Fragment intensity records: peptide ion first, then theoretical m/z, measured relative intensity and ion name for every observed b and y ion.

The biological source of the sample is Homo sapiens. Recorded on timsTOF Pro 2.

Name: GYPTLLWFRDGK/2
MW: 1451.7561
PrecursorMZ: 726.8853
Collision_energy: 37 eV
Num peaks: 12
419.193 906 b(4)
475.262 373 y(4)
532.277 360 b(5)
622.331 999 y(5)
645.361 133 b(6)
808.410 719 y(6)
921.494 679 y(7)
1034.578 573 y(8)
1134.609 360 b(9)
1135.626 839 y(9)
1232.679 320 y(10)
1249.636 573 b(10)

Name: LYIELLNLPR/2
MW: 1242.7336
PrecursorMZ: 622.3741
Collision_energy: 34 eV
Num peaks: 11
272.172 542 y(2)
277.155 371 b(2)
385.256 385 y(3)
390.239 157 b(3)
499.299 328 y(4)
519.281 328 b(4)
612.383 300 y(5)
632.365 371 b(5)
725.467 371 y(6)
854.509 842 y(7)
967.594 999 y(8)

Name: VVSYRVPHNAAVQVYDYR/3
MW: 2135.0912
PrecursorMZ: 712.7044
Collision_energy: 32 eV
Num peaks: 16
338.182 779 y(2)
453.209 500 y(3)
526.785 337 b(9)²⁺
562.304 128 b(10)²⁺
597.823 430 b(11)²⁺
605.341 267 b(5)
616.273 895 y(4)
711.386 232 b(13)²⁺
715.341 116 y(5)
843.400 523 y(6)
844.437 116 y(14)²⁺
938.521 151 b(8)
942.468 511 y(7)
1019.019 999 y(17)²⁺
1052.564 325 b(9)
1198.585 581 y(10)

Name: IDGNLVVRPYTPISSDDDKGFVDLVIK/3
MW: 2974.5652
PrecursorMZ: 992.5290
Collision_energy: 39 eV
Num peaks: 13
359.265 455 y(3)
400.183 602 b(4)
472.349 808 y(4)
513.267 162 b(5)
624.845 749 y(11)²⁺
874.459 808 y(16)²⁺
890.535 397 y(8)
1018.630 147 y(9)
1133.092 999 y(20)²⁺
1252.619 676 b(23)²⁺
1358.695 162 b(25)²⁺
1415.237 808 b(26)²⁺
1537.774 426 y(14)

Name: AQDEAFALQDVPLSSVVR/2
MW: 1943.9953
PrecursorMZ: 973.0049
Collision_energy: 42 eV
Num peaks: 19
373.256 500 y(3)
444.173 363 b(4)
460.288 999 y(4)
515.210 590 b(5)
547.320 166 y(5)
662.278 878 b(6)
733.315 636 b(7)
757.457 409 y(7)
846.399 151 b(8)
856.525 379 y(8)
971.552 212 y(9)
974.458 363 b(9)
1089.485 469 b(10)
1099.611 605 y(10)
1188.553 166 b(11)
1212.695 469 y(11)
1283.732 409 y(12)
1430.800 303 y(13)
1501.837 151 y(14)

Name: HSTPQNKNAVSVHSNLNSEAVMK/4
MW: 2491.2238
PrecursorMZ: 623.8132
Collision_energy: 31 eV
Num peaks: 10
551.257 999 b(5)
615.301 728 y(11)²⁺
665.300 830 b(6)
708.351 525 y(13)²⁺
757.885 356 y(14)²⁺
778.376 440 y(7)
914.956 440 b(17)²⁺
1005.503 339 y(9)
1092.535 610 y(10)
1229.594 356 y(11)

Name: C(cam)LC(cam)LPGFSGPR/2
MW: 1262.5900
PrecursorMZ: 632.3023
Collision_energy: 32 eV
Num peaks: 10
274.122 339 b(2)
416.225 146 y(4)
434.153 800 b(3)
547.237 76 b(4)
563.294 263 y(5)
620.315 421 y(6)
717.368 999 y(7)
830.452 397 y(8)
990.483 672 y(9)
1103.567 175 y(10)

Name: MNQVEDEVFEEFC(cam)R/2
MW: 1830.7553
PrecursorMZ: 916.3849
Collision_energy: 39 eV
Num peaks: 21
246.091 218 b(2)
335.150 197 y(2)
374.149 999 b(3)
473.218 415 b(4)
482.218 259 y(3)
602.260 185 b(5)
611.261 321 y(4)
717.287 271 b(6)
740.303 95 y(5)
846.330 41 b(7)
887.372 189 y(6)
945.398 177 b(8)
986.440 169 y(7)
1092.467 86 b(9)
1115.483 177 y(8)
1221.509 263 b(10)
1230.510 189 y(9)
1350.552 103 b(11)
1359.552 366 y(10)
1458.621 95 y(11)
1497.620 132 b(12)

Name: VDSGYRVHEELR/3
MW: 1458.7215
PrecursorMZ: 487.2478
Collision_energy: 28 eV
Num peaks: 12
288.203 275 y(2)
342.177 154 y(5)²⁺
391.711 369 y(6)²⁺
417.246 302 y(3)
469.762 570 y(7)²⁺
546.288 349 y(4)
579.804 550 y(9)²⁺
623.320 543 y(10)²⁺
643.312 295 b(11)²⁺
680.834 999 y(11)²⁺
683.347 436 y(5)
782.416 235 y(6)

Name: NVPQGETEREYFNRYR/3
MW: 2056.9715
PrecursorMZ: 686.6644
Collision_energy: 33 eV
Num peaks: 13
214.119 640 b(2)
439.230 310 b(4)
459.733 863 y(6)²⁺
494.283 242 y(3)
524.254 504 y(7)²⁺
602.305 504 y(8)²⁺
717.350 271 y(10)²⁺
726.342 107 b(7)
755.395 504 y(5)
781.871 456 y(11)²⁺
810.382 921 y(12)²⁺
922.937 999 y(14)²⁺
1011.485 97 b(9)

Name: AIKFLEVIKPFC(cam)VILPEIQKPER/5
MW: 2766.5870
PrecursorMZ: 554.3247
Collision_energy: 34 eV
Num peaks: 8
401.214 999 y(3)
460.292 162 b(4)
498.777 838 y(8)²⁺
529.309 338 y(4)
657.368 367 y(5)
899.495 147 y(7)
996.547 411 y(8)
1109.631 147 y(9)

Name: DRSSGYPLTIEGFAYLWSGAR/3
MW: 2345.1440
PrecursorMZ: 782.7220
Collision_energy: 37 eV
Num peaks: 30
303.178 247 y(3)
359.167 268 b(3)
382.172 659 b(7)²⁺
390.210 999 y(4)
438.714 598 b(8)²⁺
489.238 484 b(9)²⁺
503.221 783 b(5)
545.780 711 b(10)²⁺
576.289 803 y(5)
610.301 113 b(11)²⁺
628.807 103 y(11)²⁺
638.812 412 b(12)²⁺
666.284 546 b(6)
689.373 505 y(6)
712.346 237 b(13)²⁺
747.865 505 b(14)²⁺
763.337 536 b(7)
829.396 628 b(15)²⁺
852.436 494 y(7)
876.421 587 b(8)
923.473 525 y(8)
977.469 566 b(9)
1070.542 288 y(9)
1127.563 258 y(10)
1219.595 227 b(11)
1256.606 546 y(11)
1276.617 484 b(12)
1369.690 268 y(12)
1470.738 227 y(13)
1494.722 237 b(14)

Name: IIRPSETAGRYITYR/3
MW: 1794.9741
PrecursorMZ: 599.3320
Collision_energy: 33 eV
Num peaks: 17
383.277 282 b(3)
434.748 552 b(8)²⁺
439.230 482 y(3)
541.309 388 b(10)²⁺
550.796 705 y(9)²⁺
552.314 999 y(4)
615.317 282 y(10)²⁺
622.841 494 b(11)²⁺
658.833 635 y(11)²⁺
696.404 846 b(6)
707.360 799 y(12)²⁺
715.377 306 y(5)
729.907 576 b(13)²⁺
785.410 294 y(13)²⁺
797.452 540 b(7)
868.489 118 b(8)
925.510 599 b(9)

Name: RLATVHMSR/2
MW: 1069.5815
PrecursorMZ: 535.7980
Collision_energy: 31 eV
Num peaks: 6
442.277 234 b(4)
530.250 117 y(4)
541.346 999 b(5)
629.319 213 y(5)
678.405 266 b(6)
801.404 223 y(7)